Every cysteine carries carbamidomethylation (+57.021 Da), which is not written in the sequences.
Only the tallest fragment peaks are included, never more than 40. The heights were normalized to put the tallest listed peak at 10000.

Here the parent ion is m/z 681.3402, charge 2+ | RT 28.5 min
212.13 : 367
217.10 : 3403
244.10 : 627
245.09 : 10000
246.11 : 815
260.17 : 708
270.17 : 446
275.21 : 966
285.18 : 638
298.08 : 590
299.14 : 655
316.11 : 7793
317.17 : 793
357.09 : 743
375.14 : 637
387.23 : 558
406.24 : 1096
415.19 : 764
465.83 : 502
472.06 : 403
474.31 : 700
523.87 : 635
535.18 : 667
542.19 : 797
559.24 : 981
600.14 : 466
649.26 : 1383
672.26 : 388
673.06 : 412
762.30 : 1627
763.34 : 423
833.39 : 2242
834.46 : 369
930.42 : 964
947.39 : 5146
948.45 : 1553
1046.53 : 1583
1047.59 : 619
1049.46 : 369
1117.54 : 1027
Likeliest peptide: DEAVNALNEMKK (confidence 0.99)
Modified residues: none
Explained intensity: 84%
Bonds covered: 9 of 11
Labelled peaks:
212.13 : 367 = unknown
217.10 : 3403 = a2
244.10 : 627 = unknown
245.09 : 10000 = b2
246.11 : 815 = unknown
260.17 : 708 = unknown
270.17 : 446 = unknown
275.21 : 966 = y2
285.18 : 638 = unknown
298.08 : 590 = b3-H2O
299.14 : 655 = unknown
316.11 : 7793 = b3
317.17 : 793 = unknown
357.09 : 743 = unknown
375.14 : 637 = unknown
387.23 : 558 = a4
406.24 : 1096 = y3
415.19 : 764 = b4
465.83 : 502 = unknown
472.06 : 403 = unknown
474.31 : 700 = y8^2+
523.87 : 635 = y9^2+
535.18 : 667 = y4
542.19 : 797 = unknown
559.24 : 981 = y10^2+
600.14 : 466 = b6
649.26 : 1383 = y5
672.26 : 388 = p-H2O^2+
673.06 : 412 = unknown
762.30 : 1627 = y6
763.34 : 423 = y6 13C
833.39 : 2242 = y7
834.46 : 369 = y7 13C
930.42 : 964 = y8-NH3
947.39 : 5146 = y8
948.45 : 1553 = y8 13C
1046.53 : 1583 = y9
1047.59 : 619 = y9 13C
1049.46 : 369 = unknown
1117.54 : 1027 = y10

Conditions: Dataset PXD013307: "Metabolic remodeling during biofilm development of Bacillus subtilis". The sample material stems from Bacillus subtilis subsp. subtilis NCIB 3610 = ATCC 6051 = DSM 10. Sample conditions: strain: NCIB 3610; material: pellicle biofilm cells; time: 32 h. Proteins were proteolysed with trypsin. Fragmentation = HCD. Fragment m/z values are accurate only to about 0.5.